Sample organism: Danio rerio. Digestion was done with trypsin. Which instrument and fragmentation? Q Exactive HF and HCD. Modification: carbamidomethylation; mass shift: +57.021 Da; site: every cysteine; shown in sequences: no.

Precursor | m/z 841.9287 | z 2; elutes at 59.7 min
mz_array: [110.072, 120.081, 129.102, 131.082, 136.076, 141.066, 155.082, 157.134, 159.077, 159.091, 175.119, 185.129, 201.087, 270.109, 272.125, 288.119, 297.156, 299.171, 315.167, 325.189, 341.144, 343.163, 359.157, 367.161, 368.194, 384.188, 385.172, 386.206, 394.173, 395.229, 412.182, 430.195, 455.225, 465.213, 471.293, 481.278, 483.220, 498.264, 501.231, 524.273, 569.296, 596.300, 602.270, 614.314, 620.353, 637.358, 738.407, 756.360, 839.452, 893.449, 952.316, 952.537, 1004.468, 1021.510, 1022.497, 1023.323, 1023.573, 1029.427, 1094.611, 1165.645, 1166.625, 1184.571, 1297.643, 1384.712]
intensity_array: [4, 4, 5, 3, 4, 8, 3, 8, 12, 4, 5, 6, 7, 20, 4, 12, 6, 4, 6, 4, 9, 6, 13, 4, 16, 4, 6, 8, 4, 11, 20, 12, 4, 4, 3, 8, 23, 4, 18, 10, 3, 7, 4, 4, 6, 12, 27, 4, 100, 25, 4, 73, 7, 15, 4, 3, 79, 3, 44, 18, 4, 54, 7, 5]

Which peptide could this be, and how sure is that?
AINSIYQGTDFQGIR (very strong, 98%)

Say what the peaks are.
120.081 [immonium F] | 136.076 [immonium Y] | 157.134 [a2] | 175.119 [y1] | 185.129 [b2] | 297.156 [INS-H2O internal] | 299.171 [b3] | 315.167 [INS internal] | 368.194 [b4-H2O] | 386.206 [b4] | 481.278 [b5-H2O] | 620.353 [y5] | 893.449 [y8] | 1021.510 [y9] | 1184.571 [y10]